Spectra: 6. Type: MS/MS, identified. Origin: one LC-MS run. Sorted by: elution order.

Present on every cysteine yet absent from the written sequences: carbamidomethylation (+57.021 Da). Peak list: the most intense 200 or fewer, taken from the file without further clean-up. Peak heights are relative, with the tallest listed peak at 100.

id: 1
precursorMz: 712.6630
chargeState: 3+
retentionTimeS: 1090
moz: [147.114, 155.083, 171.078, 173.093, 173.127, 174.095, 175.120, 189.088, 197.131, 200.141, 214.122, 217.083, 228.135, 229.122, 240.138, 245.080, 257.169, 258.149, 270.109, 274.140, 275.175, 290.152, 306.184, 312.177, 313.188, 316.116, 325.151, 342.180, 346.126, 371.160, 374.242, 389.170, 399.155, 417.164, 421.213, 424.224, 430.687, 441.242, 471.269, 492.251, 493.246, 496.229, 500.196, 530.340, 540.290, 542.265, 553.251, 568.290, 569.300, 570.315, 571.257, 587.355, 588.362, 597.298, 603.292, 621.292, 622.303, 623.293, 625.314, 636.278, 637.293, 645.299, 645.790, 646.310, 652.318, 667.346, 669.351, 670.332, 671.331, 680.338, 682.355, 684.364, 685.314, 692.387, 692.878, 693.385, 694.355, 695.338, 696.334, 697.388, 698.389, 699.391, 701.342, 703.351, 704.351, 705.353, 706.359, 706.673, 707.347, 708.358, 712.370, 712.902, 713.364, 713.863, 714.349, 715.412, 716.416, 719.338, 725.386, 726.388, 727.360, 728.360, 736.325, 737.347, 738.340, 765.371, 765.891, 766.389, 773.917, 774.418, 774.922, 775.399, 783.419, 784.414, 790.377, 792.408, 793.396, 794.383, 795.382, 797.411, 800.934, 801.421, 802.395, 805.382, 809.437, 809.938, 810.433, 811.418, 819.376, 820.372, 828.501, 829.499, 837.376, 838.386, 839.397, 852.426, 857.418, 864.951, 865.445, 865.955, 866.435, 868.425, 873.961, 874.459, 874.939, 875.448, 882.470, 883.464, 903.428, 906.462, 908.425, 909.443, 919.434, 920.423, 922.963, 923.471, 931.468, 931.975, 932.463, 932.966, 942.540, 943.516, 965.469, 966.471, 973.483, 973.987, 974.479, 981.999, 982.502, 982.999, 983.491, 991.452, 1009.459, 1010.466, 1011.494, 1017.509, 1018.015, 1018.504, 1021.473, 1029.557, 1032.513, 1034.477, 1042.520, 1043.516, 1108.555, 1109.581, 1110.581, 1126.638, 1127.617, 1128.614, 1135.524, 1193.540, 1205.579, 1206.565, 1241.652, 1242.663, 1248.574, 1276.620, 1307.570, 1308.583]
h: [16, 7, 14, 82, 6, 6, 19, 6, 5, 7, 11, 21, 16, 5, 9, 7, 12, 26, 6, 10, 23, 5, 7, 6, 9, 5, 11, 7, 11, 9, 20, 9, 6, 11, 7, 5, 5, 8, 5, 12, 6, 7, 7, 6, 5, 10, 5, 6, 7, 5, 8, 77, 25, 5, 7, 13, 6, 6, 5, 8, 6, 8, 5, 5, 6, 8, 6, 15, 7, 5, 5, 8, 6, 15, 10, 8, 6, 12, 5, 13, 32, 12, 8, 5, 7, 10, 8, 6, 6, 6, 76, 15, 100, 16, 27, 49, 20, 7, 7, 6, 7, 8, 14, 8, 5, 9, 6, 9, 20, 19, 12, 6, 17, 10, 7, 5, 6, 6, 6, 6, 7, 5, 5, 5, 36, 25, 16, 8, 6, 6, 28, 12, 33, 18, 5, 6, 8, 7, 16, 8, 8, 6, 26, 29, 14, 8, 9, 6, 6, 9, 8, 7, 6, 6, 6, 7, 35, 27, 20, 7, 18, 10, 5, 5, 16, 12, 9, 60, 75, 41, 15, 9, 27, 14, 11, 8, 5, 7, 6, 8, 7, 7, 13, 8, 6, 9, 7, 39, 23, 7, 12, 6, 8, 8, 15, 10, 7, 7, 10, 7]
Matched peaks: 175.12 -> y1, 312.18 -> y2, 542.27 -> y4, 670.33 -> y5, 783.42 -> y6, 1042.52 -> y8, 1205.58 -> y9, 603.29 -> y9++, 1276.62 -> y10, 802.40 -> y13++, 866.44 -> y14++, 652.32 -> y5-H2O, 766.39 -> y6-NH3, 865.45 -> y7-NH3, 793.40 -> y13-H2O++, 857.42 -> y14-H2O++, 671.33 -> y5 M+1, 1043.52 -> y8 M+1
Proposed peptide: M(ox)QEQQQAAYCVIQTEHR
Certainty: 90%
Other candidates: none
Modified residues: oxidation on M1; Share of listed intensity explained: 7%; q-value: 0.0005; Protein: Solute carrier family 13 member 2 (SLC13A2, Q13183)

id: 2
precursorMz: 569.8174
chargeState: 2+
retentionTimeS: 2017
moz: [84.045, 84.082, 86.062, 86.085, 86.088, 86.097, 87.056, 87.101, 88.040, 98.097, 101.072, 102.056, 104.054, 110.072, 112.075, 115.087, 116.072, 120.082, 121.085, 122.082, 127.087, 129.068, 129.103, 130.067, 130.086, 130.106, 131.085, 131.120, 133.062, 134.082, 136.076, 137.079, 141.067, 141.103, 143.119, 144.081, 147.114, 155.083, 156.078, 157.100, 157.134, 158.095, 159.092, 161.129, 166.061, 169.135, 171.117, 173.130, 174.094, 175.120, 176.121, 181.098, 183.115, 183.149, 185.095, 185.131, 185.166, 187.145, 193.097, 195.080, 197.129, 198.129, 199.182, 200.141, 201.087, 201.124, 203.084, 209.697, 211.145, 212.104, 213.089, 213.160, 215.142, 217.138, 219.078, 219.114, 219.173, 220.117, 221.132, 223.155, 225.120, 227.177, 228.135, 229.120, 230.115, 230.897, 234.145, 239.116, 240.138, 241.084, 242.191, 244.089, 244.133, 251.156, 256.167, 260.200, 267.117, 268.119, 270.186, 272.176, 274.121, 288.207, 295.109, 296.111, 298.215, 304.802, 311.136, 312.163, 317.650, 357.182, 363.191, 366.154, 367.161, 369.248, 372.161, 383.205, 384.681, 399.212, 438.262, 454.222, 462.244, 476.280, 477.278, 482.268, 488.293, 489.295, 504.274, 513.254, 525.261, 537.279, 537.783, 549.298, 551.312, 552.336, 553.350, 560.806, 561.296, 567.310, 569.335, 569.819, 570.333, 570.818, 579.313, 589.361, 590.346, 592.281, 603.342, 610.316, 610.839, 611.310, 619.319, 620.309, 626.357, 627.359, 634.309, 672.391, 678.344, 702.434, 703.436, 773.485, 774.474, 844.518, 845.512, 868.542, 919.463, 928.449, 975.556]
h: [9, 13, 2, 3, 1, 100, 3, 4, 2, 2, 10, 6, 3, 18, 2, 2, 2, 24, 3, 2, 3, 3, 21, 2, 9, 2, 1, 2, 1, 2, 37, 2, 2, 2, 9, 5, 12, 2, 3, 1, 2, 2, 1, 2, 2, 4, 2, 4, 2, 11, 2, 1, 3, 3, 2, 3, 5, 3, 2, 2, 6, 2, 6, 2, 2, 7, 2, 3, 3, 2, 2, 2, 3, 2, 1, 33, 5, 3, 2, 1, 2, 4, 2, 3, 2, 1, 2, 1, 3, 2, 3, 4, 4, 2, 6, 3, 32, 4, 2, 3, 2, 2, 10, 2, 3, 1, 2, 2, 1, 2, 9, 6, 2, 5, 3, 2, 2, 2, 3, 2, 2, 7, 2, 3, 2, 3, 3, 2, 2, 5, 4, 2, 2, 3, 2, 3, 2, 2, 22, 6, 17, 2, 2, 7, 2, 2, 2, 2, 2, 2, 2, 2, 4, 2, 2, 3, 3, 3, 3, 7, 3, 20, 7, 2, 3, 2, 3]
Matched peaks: 147.11 -> y1, 363.19 -> y3, 476.28 -> y4, 589.36 -> y5, 702.43 -> y6, 773.49 -> y7, 844.52 -> y8, 975.56 -> y9, 488.29 -> y9++, 295.11 -> b2, 366.15 -> b3, 129.10 -> y1-H2O, 130.09 -> y1-NH3, 267.12 -> a2, 560.81 -> prec-H2O++, 561.30 -> prec-NH3++, 569.82 -> prec++, 157.13 -> int(AI-CO), 173.13 -> int(LS-CO), 183.12 -> int(LS-H2O), 185.13 -> int(AI), 199.18 -> int(II-CO), 201.12 -> int(LS), 203.08 -> int(MA), 227.18 -> int(II), 256.17 -> int(AAI), 298.22 -> int(AII), 84.05 -> imm. E-H2O, 84.08 -> imm. K-NH3, 86.10 -> imm. L/I, 102.06 -> imm. E, 104.05 -> imm. M, 136.08 -> imm. Y, 87.10 -> imm. L/I M+1, 130.11 -> y1-H2O M+1, 137.08 -> imm. Y M+1, 268.12 -> a2 M+1, 296.11 -> b2 M+1, 703.44 -> y6 M+1
Proposed peptide: YMAAIILSEK
Certainty: 99%
Other candidates: none
Modified residues: none; Share of listed intensity explained: 47%; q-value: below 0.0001; Protein: Plasmalemma vesicle-associated protein (PLVAP, Q9BX97)

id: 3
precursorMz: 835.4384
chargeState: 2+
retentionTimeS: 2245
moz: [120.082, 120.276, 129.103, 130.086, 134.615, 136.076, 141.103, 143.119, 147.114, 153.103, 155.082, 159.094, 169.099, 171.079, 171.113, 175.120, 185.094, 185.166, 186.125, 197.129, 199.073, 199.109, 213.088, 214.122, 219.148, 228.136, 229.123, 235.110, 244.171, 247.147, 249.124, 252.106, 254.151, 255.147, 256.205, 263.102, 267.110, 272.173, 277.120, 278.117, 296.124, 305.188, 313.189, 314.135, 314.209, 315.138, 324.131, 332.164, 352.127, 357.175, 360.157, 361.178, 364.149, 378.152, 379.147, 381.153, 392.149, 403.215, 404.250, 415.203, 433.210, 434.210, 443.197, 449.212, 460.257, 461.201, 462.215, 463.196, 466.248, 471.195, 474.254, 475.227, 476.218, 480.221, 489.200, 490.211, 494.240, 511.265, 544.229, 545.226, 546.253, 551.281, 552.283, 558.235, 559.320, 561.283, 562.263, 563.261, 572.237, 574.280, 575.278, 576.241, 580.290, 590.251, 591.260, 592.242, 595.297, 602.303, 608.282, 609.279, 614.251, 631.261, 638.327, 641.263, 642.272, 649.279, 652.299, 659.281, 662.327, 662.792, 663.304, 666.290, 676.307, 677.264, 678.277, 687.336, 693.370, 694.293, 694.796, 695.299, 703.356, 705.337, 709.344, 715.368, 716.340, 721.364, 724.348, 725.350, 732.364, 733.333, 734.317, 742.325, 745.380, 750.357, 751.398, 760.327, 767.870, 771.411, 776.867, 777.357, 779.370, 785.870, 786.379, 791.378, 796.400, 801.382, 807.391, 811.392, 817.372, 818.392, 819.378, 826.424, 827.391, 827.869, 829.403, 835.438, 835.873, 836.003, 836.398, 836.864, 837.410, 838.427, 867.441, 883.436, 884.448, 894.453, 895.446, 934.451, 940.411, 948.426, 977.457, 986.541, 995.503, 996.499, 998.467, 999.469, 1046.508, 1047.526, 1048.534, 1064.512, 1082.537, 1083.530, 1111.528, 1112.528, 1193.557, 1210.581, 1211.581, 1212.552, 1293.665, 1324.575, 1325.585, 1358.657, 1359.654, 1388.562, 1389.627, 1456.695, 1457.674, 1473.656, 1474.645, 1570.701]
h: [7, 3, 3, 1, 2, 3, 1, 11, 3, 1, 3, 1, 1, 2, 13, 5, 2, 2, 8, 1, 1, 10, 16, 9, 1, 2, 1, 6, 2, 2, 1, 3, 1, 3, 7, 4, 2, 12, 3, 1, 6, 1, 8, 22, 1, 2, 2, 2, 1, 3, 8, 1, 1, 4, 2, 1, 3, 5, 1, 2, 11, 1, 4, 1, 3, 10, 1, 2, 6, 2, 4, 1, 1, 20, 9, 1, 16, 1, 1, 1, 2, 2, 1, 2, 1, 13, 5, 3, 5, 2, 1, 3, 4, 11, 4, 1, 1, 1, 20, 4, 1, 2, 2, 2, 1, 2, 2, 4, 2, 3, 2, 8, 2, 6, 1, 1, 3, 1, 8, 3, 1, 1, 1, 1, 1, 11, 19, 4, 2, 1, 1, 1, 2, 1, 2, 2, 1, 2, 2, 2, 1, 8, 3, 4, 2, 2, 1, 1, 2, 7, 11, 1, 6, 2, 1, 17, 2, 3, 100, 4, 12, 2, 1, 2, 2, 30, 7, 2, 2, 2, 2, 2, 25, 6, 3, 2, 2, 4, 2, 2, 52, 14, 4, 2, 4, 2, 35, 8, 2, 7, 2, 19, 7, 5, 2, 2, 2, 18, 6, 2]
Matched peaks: 147.11 -> y1, 305.19 -> y3, 404.25 -> y4, 551.28 -> y5, 638.33 -> y6, 796.40 -> y8, 883.44 -> y9, 998.47 -> y10, 1111.53 -> y11, 1210.58 -> y12, 214.12 -> b2, 313.19 -> b3, 460.26 -> b4, 559.32 -> b5, 129.10 -> y1-H2O, 130.09 -> y1-NH3, 779.37 -> y8-NH3, 433.21 -> y9-H2O++, 934.45 -> y10-CH4SO, 1193.56 -> y12-NH3, 186.13 -> a2, 826.42 -> prec-H2O++, 835.44 -> prec++, 120.08 -> imm. F, 552.28 -> y5 M+1, 999.47 -> y10 M+1, 1112.53 -> y11 M+1
Proposed peptide: NVVFVLDSSASM(ox)VGTK
Certainty: 90%
Other candidates: none
Modified residues: oxidation on M12; Share of listed intensity explained: 10%; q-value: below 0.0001; Protein: Inter-alpha-trypsin inhibitor heavy chain H5 (ITIH5, Q86UX2)
Further peaks fit a co-eluting peptide: TPDFESTGLYSAMPR, 2+, precursor 836.39. Ions: 175.12 -> y1, 199.11 -> b2, 272.17 -> y2, 314.14 -> b3, 403.22 -> y3, 474.25 -> y4, 561.28 -> y5, 590.25 -> b5, 724.35 -> y6, 894.45 -> y8, 995.50 -> y9, 1082.54 -> y10, 1211.58 -> y11, 1358.66 -> y12

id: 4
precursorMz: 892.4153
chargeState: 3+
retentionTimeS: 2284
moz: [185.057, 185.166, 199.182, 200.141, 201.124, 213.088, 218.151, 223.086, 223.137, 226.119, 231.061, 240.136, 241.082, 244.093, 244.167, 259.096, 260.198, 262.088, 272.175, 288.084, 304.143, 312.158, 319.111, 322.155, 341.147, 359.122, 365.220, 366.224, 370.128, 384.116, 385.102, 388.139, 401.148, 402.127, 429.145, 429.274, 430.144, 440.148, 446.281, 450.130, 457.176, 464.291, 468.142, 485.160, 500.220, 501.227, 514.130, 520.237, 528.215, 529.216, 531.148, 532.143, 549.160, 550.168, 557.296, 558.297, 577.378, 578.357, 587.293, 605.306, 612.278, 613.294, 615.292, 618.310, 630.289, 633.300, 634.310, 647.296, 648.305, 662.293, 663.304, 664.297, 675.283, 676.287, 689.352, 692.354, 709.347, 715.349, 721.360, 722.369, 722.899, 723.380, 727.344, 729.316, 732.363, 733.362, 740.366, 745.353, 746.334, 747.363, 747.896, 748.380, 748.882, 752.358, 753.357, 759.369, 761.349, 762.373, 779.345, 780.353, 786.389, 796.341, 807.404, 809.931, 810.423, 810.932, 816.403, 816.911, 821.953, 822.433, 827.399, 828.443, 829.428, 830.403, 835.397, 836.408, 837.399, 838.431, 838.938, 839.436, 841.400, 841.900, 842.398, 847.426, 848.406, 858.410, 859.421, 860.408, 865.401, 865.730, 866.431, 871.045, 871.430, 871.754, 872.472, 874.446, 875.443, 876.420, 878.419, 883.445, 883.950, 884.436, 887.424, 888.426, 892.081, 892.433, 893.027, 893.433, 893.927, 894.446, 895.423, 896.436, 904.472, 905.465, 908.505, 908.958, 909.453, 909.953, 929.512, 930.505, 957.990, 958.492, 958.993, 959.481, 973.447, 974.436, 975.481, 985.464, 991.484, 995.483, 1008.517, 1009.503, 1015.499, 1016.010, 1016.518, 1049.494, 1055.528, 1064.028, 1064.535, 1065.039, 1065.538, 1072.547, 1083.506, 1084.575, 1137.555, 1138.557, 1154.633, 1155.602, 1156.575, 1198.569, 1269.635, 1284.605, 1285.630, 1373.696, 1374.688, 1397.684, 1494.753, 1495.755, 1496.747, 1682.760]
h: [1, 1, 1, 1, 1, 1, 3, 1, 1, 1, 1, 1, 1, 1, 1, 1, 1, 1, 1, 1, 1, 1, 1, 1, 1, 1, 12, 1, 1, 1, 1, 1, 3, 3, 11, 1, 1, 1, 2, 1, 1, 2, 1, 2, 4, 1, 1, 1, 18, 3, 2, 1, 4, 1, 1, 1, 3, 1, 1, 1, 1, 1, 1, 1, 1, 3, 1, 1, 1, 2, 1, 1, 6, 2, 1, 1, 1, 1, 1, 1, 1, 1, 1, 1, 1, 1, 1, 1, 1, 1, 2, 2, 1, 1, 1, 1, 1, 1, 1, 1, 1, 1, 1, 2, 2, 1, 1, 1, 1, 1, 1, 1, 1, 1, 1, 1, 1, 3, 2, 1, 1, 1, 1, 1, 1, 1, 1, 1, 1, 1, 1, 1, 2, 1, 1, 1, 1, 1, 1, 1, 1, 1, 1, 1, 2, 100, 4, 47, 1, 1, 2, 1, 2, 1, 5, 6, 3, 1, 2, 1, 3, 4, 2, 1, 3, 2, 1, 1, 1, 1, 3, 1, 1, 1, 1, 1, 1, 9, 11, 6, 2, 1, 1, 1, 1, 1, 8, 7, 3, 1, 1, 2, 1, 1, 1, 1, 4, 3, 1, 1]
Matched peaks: 260.20 -> y2, 446.28 -> y3, 872.47 -> y7, 929.51 -> y8, 1154.63 -> y10, 1269.64 -> y11, 1397.68 -> y12, 1494.75 -> y13, 747.90 -> y13++, 816.40 -> y14++, 957.99 -> y17++, 1015.50 -> y18++, 1064.03 -> y19++, 1137.56 -> y20++, 231.06 -> b2, 288.08 -> b3, 402.13 -> b4, 549.16 -> b5, 807.40 -> y14-H2O++, 1055.53 -> y19-NH3++, 384.12 -> b4-H2O, 385.10 -> b4-NH3, 485.16 -> b5-CH4SO, 531.15 -> b5-H2O, 532.14 -> b5-NH3, 312.16 -> int(PDV), 341.15 -> int(PQD), 633.30 -> int(PDVPSH), 662.29 -> int(PSHPQD), 550.17 -> b5 M+1, 816.91 -> y14++ M+1, 958.49 -> y17++ M+1, 958.99 -> y17++ M+2, 1064.54 -> y19++ M+1, 1065.04 -> y19++ M+2, 1065.54 -> y19++ M+3, 1495.76 -> y13 M+1, 1496.75 -> y13 M+2
Proposed peptide: DDGNM(ox)PDVPSHPQDPQGPSLEWLK
Certainty: 99%
Other candidates: none
Modified residues: oxidation on M5; Share of listed intensity explained: 19%; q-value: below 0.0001; Protein: NADH dehydrogenase [ubiquinone] 1 alpha subcomplex subunit 3 (NDUFA3, O95167)

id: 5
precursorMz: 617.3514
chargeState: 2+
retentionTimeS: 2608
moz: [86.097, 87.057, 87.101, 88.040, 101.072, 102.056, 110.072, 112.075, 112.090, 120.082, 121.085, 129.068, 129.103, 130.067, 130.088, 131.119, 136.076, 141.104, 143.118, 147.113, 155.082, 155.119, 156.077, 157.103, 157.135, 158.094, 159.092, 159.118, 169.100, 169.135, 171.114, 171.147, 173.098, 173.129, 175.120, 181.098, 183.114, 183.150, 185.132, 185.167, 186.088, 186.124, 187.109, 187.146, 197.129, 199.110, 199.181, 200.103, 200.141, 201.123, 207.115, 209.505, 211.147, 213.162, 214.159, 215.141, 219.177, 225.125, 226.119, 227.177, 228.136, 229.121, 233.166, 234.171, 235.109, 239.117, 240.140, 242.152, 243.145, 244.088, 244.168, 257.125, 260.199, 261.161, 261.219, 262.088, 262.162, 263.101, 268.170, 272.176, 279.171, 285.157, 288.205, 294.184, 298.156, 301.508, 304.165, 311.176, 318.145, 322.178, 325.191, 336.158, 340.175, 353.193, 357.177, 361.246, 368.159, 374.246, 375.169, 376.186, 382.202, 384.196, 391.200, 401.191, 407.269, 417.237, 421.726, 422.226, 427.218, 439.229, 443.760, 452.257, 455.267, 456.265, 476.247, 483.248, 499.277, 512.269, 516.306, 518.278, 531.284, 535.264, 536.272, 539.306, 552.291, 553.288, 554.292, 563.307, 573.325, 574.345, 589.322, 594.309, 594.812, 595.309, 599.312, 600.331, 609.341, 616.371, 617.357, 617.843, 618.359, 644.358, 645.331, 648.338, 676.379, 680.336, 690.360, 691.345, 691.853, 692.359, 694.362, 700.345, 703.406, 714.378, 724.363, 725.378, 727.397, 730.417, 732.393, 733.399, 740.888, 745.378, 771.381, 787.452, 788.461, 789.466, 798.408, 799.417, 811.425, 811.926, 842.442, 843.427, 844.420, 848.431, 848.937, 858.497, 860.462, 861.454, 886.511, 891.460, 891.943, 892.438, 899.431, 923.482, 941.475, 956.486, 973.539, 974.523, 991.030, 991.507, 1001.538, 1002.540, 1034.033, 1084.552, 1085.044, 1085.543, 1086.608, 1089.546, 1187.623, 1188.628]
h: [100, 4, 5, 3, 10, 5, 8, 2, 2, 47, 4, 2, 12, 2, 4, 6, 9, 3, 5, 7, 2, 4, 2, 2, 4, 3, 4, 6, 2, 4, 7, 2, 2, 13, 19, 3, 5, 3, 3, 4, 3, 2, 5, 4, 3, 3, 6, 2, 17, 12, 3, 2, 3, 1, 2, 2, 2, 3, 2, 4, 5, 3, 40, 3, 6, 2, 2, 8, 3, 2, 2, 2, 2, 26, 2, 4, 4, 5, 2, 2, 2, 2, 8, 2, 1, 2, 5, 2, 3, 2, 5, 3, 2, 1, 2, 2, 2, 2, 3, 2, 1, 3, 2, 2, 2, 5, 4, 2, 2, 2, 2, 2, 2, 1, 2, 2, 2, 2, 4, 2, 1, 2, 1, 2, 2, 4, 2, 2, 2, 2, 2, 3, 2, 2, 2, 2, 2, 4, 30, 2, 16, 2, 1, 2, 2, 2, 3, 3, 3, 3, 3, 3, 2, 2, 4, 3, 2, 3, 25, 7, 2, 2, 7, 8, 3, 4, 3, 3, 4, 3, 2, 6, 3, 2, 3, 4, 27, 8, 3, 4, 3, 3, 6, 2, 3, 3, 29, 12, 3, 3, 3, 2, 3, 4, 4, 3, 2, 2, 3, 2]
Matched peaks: 175.12 -> y1, 288.21 -> y2, 732.39 -> y6, 973.54 -> y8, 261.16 -> b2, 374.25 -> b3, 158.09 -> y1-NH3, 714.38 -> y6-H2O, 842.44 -> y7-H2O, 843.43 -> y7-NH3, 421.73 -> y7-H2O++, 233.17 -> a2, 173.13 -> int(TV-CO), 183.11 -> int(TV-H2O), 199.18 -> int(LL-CO), 201.12 -> int(TV), 227.18 -> int(LL), 229.12 -> int(VE), 242.15 -> int(LQ), 357.18 -> int(LQD), 86.10 -> imm. L/I, 88.04 -> imm. D, 101.07 -> imm. Q, 102.06 -> imm. E, 120.08 -> imm. F, 87.10 -> imm. L/I M+1, 121.09 -> imm. F M+1, 234.17 -> a2 M+1, 262.16 -> b2 M+1, 422.23 -> y7-H2O++ M+1, 733.40 -> y6 M+1
Proposed peptide: FLLQDTVELR
Certainty: 99%
Other candidates: none
Modified residues: none; Share of listed intensity explained: 41%; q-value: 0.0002; Protein: Eukaryotic translation initiation factor 4 gamma 2 (EIF4G2, P78344)

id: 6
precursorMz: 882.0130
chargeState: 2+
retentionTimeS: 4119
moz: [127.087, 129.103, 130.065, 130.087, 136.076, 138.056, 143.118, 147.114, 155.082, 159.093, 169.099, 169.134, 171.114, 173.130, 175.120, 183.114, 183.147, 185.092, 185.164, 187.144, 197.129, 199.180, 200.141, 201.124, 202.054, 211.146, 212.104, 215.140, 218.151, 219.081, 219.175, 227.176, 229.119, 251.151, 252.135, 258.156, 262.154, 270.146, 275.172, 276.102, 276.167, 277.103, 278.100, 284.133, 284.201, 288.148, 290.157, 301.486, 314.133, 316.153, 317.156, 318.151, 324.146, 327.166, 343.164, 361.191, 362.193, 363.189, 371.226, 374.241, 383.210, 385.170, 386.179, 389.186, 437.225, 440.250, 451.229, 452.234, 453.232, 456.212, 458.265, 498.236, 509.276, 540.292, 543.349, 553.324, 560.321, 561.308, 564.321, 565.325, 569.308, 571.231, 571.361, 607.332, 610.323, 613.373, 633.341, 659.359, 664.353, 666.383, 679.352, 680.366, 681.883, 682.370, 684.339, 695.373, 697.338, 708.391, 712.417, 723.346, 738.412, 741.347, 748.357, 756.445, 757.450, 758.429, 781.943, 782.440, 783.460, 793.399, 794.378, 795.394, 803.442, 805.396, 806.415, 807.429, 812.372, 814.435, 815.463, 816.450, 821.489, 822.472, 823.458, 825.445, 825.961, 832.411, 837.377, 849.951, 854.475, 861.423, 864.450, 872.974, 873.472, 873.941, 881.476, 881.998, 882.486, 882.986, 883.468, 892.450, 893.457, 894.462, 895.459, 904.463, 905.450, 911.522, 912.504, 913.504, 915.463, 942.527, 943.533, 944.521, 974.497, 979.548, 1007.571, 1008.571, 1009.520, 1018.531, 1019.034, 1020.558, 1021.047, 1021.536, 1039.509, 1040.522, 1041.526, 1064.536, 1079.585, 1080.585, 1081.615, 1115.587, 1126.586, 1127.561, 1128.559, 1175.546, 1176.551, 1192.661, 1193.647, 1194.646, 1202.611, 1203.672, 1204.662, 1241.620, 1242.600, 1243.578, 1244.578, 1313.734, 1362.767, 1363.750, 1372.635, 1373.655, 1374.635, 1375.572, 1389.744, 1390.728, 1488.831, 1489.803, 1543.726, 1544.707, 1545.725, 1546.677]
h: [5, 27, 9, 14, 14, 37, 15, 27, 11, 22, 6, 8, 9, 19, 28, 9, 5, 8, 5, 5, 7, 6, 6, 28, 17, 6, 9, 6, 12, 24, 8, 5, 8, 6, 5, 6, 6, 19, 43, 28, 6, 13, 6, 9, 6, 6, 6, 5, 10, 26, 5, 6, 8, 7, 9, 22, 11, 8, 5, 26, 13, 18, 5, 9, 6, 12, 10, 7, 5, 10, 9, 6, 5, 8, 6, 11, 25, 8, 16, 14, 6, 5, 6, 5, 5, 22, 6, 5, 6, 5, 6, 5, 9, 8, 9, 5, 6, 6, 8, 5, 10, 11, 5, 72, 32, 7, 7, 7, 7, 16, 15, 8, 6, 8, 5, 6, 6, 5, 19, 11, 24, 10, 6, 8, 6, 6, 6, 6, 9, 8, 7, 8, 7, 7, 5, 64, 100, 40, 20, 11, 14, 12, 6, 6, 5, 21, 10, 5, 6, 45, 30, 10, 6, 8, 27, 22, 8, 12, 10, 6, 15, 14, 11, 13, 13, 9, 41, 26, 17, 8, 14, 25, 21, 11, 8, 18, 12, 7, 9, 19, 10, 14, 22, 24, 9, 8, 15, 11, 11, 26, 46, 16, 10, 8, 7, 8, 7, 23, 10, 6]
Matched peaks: 147.11 -> y1, 218.15 -> y2, 275.17 -> y3, 374.24 -> y4, 560.32 -> y5, 756.45 -> y7, 942.53 -> y8, 1079.59 -> y9, 540.29 -> y9++, 1192.66 -> y10, 1362.77 -> y12, 681.88 -> y12++, 781.94 -> y14++, 825.45 -> y15++, 201.12 -> b2, 458.27 -> b5, 821.49 -> b8, 1007.57 -> b9, 1203.67 -> b11, 1389.74 -> b12, 1488.83 -> b13, 129.10 -> y1-H2O, 130.09 -> y1-NH3, 200.14 -> y2-H2O, 816.45 -> y15-H2O++, 183.11 -> b2-H2O, 270.15 -> b3-H2O, 440.25 -> b5-H2O, 553.32 -> b6-H2O, 173.13 -> a2, 383.21 -> int(WPV), 159.09 -> imm. W, 757.45 -> y7 M+1, 782.44 -> y14++ M+1, 943.53 -> y8 M+1, 1008.57 -> b9 M+1, 1080.59 -> y9 M+1
Proposed peptide: LSSLGLLHWPVWVGAK
Certainty: 99%
Other candidates: none
Modified residues: none; Share of listed intensity explained: 30%; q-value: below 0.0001; Protein: Protein FAM151A (FAM151A, Q8WW52)

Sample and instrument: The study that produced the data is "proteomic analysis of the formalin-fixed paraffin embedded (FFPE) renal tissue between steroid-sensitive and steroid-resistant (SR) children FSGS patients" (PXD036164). The sample was taken from Homo sapiens. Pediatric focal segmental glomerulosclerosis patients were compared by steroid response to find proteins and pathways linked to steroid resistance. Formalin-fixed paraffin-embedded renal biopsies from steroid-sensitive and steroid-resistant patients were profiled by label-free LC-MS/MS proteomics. FFPE sections deparaffinized (xylene, ethanol series), lysed/reduced/alkylated at 99°C, trypsin digested, C18 desalted; EASY-nLC 1200 C18 75 min gradient on Q Exactive HF-X, DDA, HCD. Sample details: material: kidney biopsy, formalin-fixed paraffin-embedded; clinical group: focal segmental glomerulosclerosis (children). Proteins were digested with trypsin. How were the ions fragmented? By HCD.